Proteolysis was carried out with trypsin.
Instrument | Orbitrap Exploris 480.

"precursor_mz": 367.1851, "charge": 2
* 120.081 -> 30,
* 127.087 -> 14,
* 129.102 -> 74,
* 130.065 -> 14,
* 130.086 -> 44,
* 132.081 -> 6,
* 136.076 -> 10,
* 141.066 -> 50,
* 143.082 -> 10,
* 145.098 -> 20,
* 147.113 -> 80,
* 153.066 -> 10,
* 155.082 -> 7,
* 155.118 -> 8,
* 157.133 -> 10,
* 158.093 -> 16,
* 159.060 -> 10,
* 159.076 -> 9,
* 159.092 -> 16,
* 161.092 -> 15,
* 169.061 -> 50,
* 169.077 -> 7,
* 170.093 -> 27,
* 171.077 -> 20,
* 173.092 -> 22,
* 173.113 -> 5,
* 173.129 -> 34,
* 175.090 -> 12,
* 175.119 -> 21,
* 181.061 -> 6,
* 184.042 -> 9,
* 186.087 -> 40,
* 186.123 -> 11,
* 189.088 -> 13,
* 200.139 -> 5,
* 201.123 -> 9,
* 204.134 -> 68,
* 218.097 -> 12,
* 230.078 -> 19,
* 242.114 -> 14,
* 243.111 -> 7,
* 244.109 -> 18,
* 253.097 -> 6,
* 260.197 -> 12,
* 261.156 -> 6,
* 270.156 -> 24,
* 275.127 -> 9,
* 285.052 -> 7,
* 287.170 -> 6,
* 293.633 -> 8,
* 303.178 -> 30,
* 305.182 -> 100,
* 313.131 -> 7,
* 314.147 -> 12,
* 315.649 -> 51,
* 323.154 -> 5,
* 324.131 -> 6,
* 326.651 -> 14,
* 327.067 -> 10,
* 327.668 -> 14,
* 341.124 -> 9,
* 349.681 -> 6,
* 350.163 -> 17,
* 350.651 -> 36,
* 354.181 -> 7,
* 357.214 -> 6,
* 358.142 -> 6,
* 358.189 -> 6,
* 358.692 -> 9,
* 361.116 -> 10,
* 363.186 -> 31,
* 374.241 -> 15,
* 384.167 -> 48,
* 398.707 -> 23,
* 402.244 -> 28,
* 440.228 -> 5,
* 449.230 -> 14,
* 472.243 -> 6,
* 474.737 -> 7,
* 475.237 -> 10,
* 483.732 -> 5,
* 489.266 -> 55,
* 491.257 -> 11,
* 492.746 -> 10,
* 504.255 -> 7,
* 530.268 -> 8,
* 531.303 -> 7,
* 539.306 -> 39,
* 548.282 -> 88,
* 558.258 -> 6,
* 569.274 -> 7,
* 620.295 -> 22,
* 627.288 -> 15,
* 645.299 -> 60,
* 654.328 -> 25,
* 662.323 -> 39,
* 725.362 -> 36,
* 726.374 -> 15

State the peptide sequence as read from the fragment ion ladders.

A precursor at m/z 367.1851 with charge 2+ means a neutral mass of 732.356 Da.

Series: y; read from: C-terminus; start: water plus a proton (19.018):
y1 147.113: +128.095 = K
y2 204.134: +57.021 = G
y3 305.182: +101.048 = T
y4 491.257: +186.075 = W
y5 548.282: +57.025 = G
y6 662.323: +114.041 = N
Whole peptide (MH+) minus the last y ion: 71.04 = A

Reading the b ions from the N-terminus, with a proton (1.007) as the start:
b2 186.087: +185.080 = perhaps A + N, or G + Q (order unknown)
b3 243.111: +57.024 = G

With a calculated mass of 732.355 Da, ANGWTGK is the matched peptide.

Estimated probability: 99%
Assignments:
147.113 y1
204.134 y2
305.182 y3
491.257 y4
548.282 y5
662.323 y6
186.087 b2
243.111 b3
129.102 y1-H2O
130.086 y1-NH3
186.123 y2-H2O
287.170 y3-H2O
530.268 y5-H2O
645.299 y6-NH3
323.154 y6-NH3^2+
169.061 b2-NH3
158.093 a2
159.092 W immonium
Likely interfering peptide: LSTAADHVGAR [z=3] - y1 175.119, b2 201.123, y3 303.178, y4 402.244, y5 539.306, y6 654.328